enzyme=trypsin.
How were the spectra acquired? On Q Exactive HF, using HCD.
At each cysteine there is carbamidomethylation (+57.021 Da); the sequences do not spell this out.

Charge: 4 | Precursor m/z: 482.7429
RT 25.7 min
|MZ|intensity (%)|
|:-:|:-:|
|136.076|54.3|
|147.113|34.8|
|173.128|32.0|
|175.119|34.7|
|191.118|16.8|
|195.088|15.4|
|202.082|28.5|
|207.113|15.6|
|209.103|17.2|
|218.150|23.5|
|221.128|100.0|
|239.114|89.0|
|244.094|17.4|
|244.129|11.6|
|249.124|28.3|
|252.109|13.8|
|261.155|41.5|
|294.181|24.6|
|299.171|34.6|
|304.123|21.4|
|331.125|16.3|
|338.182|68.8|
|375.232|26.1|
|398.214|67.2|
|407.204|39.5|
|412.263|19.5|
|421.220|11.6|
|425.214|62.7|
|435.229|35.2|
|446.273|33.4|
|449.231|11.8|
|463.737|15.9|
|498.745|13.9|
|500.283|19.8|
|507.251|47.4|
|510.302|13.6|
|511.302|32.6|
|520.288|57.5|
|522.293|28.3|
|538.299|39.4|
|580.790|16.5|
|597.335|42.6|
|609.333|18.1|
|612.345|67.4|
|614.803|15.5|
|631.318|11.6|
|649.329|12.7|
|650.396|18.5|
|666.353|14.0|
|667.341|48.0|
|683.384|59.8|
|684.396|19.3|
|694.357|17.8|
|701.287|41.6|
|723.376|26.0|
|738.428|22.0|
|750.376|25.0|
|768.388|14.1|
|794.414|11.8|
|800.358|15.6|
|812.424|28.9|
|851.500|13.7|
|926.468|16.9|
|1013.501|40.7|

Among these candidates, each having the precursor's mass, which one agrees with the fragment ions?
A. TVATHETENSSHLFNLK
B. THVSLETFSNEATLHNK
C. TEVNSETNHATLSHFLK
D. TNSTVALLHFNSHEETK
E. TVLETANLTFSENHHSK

THVSLETFSNEATLHNK, option B.

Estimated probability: 99%
Explained peaks: 147.11 y1; 202.08 internal SN; 221.13 internal TF-CO; 239.11 b2; 244.09 internal NE; 244.13 y2-NH3; 249.12 internal TF; 252.11 internal HN; 261.16 y2; 331.13 internal SNE; 338.18 b3; 398.21 y3; 407.20 b4-H2O; 425.21 b4; 449.23 b8-H2O^2+; 463.74 y8^2+; 498.75 y9-NH3^2+; 507.25 y9^2+; 510.30 a5; 511.30 y4; 520.29 b5-H2O; 538.30 b5; 580.79 y10^2+; 612.35 y5; 631.32 y11^2+; 649.33 b6-H2O; 666.35 y6-NH3; 667.34 b6; 683.38 y6; 750.38 b7-H2O; 768.39 b7; 794.41 y7-H2O; 812.42 y7; 926.47 y8; 1013.50 y9